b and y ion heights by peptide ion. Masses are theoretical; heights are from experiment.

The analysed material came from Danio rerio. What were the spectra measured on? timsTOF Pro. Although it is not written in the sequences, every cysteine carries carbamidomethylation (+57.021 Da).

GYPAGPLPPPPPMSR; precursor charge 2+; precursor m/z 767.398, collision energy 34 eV
318.145 15 b3
389.182 36 b4
393.191 18 y3
446.203 21 b5
490.244 13 y4
543.256 7 b6
587.297 19 y5
656.340 55 b7
684.350 14 y6
753.393 25 b8
781.403 22 y7
850.446 6 b9
878.455 100 y8
947.499 12 b10
991.539 7 y9
1088.592 9 y10
1145.614 4 y11
1216.651 11 y12

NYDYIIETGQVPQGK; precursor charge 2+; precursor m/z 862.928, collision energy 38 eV
278.114 29 b2
332.193 20 y3
393.140 58 b3
429.246 100 y4
528.314 15 y5
556.204 33 b4
656.373 19 y6
669.288 31 b5
713.394 61 y7
782.372 14 b6
814.442 22 y8
911.415 7 b7
943.484 11 y9
1012.462 3 b8
1056.568 21 y10
1069.484 4 b9
1169.652 16 y11
1197.542 8 b10
1296.611 4 b11

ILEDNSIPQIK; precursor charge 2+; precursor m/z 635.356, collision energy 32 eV
227.175 37 b2
260.197 30 y2
356.218 16 b3
388.255 49 y3
471.245 30 b4
485.308 100 y4
585.288 67 b5
598.392 27 y5
672.320 27 b6
685.424 30 y6
799.467 25 y7
914.494 55 y8
1010.515 12 b9
1043.537 34 y9
1123.599 49 b10

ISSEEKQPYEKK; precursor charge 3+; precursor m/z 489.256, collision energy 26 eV
275.208 12 y2
332.687 17 y5(2+)
404.250 14 y3
460.764 12 y7(2+)
525.285 17 y8(2+)
567.314 28 y4
589.806 34 y9(2+)
596.280 7 b10(2+)
633.322 31 y10(2+)
660.328 7 b11(2+)
664.366 100 y5
674.336 4 b6
676.838 84 y11(2+)
792.425 21 y6
802.394 3 b7
920.520 13 y7
1049.563 7 y8
1178.605 3 y9

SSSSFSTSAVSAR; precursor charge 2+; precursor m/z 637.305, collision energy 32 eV
246.156 23 y2
262.103 13 b3
333.188 34 y3
349.135 8 b4
432.257 32 y4
496.204 20 b5
503.294 20 y5
583.236 14 b6
590.326 85 y6
684.284 4 b7
691.373 100 y7
778.405 11 y8
925.474 13 y9
1012.506 25 y10
1099.538 3 y11

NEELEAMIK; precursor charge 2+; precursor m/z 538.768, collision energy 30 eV
244.093 60 b2
260.197 47 y2
373.135 40 b3
391.237 76 y3
462.274 100 y4
486.219 25 b4
591.317 83 y5
615.262 13 b5
686.299 8 b6
704.401 9 y6
833.444 93 y7
962.486 37 y8

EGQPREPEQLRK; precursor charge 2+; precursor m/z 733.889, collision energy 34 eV
303.214 20 y2
544.357 100 y4
697.326 84 b6
770.452 54 y6
794.379 22 b7
899.495 52 y7
923.422 18 b8

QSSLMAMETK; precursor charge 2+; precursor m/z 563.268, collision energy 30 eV
248.160 100 y2
377.203 47 y3
508.244 46 y4
579.281 14 y5
710.321 43 y6
823.405 79 y7
910.437 32 y8
997.469 58 y9

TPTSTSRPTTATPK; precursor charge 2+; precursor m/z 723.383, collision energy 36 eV
244.166 100 y2
345.213 82 y3
387.187 59 b4
416.250 31 y4
488.235 57 b5
517.298 20 y5
575.267 18 b6
715.398 31 y7
731.368 31 b7
828.421 38 b8
871.500 62 y8
929.469 56 b9
958.532 52 y9
1030.516 34 b10
1059.579 18 y10
1101.553 51 b11
1146.611 34 y11
1202.601 62 b12
1247.659 52 y12

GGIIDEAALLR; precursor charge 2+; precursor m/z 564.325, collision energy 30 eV
228.134 78 b3
401.287 47 y3
456.245 48 b5
472.324 34 y4
543.361 91 y5
672.404 91 y6
787.431 100 y7
900.515 52 y8

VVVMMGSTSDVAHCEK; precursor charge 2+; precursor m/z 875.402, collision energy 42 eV
199.144 30 b2
276.155 6 y2
298.213 67 b3
429.253 35 b4
436.186 41 y3
560.294 32 b5
573.245 100 y4
617.315 15 b6
644.282 52 y5
704.347 35 b7
743.350 47 y6
805.395 4 b8
858.377 29 y7
945.409 23 y8
1007.454 9 b10
1046.457 18 y9
1106.522 8 b11
1133.489 5 y10
1177.559 4 b12
1190.511 21 y11
1314.618 16 b13
1321.551 12 y12
1452.592 12 y13
1551.660 8 y14